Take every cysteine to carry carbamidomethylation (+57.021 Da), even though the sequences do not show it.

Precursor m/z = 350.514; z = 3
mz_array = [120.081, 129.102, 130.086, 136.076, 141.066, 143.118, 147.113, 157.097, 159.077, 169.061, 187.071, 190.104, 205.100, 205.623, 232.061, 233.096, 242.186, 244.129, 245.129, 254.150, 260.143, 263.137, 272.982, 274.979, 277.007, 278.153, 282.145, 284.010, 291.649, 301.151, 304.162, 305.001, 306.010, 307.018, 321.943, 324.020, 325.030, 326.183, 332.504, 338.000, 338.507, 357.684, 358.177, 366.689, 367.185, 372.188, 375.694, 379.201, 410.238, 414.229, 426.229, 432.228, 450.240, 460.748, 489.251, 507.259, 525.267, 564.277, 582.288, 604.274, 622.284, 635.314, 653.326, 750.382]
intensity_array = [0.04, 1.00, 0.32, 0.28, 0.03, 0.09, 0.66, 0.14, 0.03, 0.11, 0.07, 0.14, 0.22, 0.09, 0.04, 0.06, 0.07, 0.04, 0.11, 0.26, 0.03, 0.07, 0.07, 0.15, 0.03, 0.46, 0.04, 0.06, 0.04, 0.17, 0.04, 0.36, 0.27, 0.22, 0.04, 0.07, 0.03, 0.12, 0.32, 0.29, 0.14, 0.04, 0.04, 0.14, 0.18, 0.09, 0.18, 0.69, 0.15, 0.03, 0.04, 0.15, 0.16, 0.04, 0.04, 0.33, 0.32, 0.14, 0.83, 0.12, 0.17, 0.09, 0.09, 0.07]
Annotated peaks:
| m/z | ion |
|---|---|
| 147.11 | y1 |
| 278.15 | y2 |
| 379.20 | y3 |
| 190.10 | y3²⁺ |
| 450.24 | y4 |
| 507.26 | y5 |
| 622.28 | y6 |
| 750.38 | y7 |
| 375.69 | y7²⁺ |
| 460.75 | y9²⁺ |
| 187.07 | b2 |
| 129.10 | y1-H2O |
| 130.09 | y1-NH3 |
| 260.14 | y2-H2O |
| 432.23 | y4-H2O |
| 489.25 | y5-H2O |
| 245.13 | y5-H2O²⁺ |
| 604.27 | y6-H2O |
| 366.69 | y7-H2O²⁺ |
| 367.19 | y7-NH3²⁺ |
| 169.06 | b2-H2O |
| 282.15 | b3-H2O |
| 410.24 | b4-H2O |
| 205.62 | b4-H2O²⁺ |
| 525.27 | b5-H2O |
| 263.14 | b5-H2O²⁺ |
| 582.29 | b6-H2O |
| 291.65 | b6-H2O²⁺ |
| 653.33 | b7-H2O |
| 159.08 | a2 |
| 205.10 | internal TM-CO |
| 233.10 | internal TM |
| 242.19 | internal IK |
| 244.13 | internal KD |
| 301.15 | internal KDG |
| 372.19 | internal KDGA |
Leading candidate: EGIKDGATMK
Match probability: 0.99
Mods: none
Formula: C43H76N12O16S
Theoretical neutral mass: 1048.5223 Da
Backbone bonds with an ion: 9 of 9
From protein: RAC-alpha serine/threonine-protein kinase (AKT1, P31749)
Position in protein: 298-307
Taxon: Homo sapiens
Observed mass: 1048.520 Da
Residues whose order the peaks leave open: none

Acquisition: Organism(s): Homo sapiens. Cleavage enzyme: trypsin. Fragmentation by HCD.